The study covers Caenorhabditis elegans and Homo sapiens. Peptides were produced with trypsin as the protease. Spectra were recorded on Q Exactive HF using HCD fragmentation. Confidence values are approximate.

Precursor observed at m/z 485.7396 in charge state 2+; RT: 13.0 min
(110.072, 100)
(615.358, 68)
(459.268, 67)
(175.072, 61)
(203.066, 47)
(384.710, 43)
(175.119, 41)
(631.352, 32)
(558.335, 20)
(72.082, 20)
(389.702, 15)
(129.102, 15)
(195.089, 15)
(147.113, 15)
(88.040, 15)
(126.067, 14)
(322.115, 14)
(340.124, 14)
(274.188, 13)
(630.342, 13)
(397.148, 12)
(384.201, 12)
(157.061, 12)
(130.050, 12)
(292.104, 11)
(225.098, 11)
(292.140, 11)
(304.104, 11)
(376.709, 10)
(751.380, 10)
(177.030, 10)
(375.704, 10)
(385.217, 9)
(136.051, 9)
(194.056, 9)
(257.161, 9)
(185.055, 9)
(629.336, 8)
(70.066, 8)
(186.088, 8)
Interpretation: unassigned